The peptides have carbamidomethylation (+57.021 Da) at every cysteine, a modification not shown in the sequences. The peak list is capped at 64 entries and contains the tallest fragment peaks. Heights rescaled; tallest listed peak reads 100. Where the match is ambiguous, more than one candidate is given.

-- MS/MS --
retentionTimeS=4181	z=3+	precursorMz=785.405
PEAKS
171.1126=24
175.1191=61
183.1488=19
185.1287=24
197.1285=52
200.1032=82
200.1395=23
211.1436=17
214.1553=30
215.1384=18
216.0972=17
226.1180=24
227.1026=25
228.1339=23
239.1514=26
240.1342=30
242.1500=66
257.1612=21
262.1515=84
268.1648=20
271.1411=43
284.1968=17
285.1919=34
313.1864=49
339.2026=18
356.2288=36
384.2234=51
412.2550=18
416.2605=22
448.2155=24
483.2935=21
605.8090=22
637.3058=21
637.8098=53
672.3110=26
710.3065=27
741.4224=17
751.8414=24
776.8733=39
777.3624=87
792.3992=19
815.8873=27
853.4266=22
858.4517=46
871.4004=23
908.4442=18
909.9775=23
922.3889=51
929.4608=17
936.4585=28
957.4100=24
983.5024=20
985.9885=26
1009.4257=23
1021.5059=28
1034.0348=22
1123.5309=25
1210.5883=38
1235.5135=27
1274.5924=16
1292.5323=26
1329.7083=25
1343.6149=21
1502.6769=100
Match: AGALAVLQKPLGPESPDFDADSR
Reliability: firm
Mods: none
Chemical formula: C103H164N28O35
Share of listed intensity explained: 49%
Taxon: Myxococcus xanthus
Order not fixed by the main ion series: A1-A3, L7-Q8, P10-L11, P13-E14, P16-D17, F18-D19, A20-D21
Matched peaks:
- y1+, 175.1191
- b3+, 200.1032
- y4-NH3++, 216.0972
- int(GAL), 242.1500
- y2+, 262.1515
- int(PLG), 268.1648
- int(LAV), 284.1968
- a4+, 285.1919
- b4+, 313.1864
- a5+, 356.2288
- b5+, 384.2234
- int(AVLQ), 412.2550
- y4+, 448.2155
- b6+, 483.2935
- y6+, 710.3065
- y14++, 751.8414
- y15++, 815.8873
- y16-NH3++, 871.4004
- y8+, 922.3889
- y17++, 936.4585
- y18++, 985.9885
- y9+, 1009.4257
- y19++, 1021.5059
- y11+, 1235.5135
- y12+, 1292.5323
- y14+, 1502.6769

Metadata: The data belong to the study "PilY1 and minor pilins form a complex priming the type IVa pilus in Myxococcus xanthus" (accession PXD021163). Sampled organism(s): Myxococcus xanthus DK 1622. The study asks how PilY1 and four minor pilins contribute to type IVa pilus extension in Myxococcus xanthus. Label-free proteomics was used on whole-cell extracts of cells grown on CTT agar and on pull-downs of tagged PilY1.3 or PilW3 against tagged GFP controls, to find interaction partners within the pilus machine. Sample conditions: strain: DK1622 derivative. The digest was prepared with trypsin. The instrument was Q Exactive.